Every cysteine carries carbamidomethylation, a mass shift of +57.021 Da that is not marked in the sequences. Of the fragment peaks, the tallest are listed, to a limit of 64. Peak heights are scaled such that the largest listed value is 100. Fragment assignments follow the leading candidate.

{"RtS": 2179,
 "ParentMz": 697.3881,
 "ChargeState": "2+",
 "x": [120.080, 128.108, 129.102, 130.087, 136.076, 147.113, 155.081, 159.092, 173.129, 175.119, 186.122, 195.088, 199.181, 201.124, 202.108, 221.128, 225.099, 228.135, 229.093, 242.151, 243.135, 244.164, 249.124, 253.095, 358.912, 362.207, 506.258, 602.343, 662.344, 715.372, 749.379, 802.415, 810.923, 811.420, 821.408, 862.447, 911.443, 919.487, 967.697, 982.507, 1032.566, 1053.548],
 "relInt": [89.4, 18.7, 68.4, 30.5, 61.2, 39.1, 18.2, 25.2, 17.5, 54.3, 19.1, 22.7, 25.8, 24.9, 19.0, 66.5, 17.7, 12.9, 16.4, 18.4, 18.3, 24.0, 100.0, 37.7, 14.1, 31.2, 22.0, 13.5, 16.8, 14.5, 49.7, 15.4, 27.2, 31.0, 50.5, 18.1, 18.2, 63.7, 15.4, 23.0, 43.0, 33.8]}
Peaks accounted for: 249.124 is b2; 120.080 is imm. F; 129.102 is y1-H2O; 221.128 is a2; 919.487 is y10; 749.379 is y8; 1032.566 is y11; 147.113 is y1; 362.207 is b3; 130.087 is y1-NH3; 201.124 is int(IS); 506.258 is y5; 186.122 is y2-H2O; 173.129 is int(IS-CO); 662.344 is y7
Interpretation: TFIIGISGVTNSGK
Posterior probability: 0.99
Other possibilities: none
Modifications: none | Precursor error: +0.3 ppm | Explained intensity: 51% | Cleavages seen: 7 of 13 | From protein: Nicotinamide riboside kinase 1 (NMRK1, Q9NWW6) | Species: Homo sapiens | Observed mass: 1392.762 Da | Residues whose order the peaks leave open: T1-F2, G5-I6, G8-V9, T10-G13

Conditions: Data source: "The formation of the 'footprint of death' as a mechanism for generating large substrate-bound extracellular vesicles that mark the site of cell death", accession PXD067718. Species: Homo sapiens. The proteins underwent trypsin digestion. Spectra from Orbitrap Eclipse, fragmentation method HCD.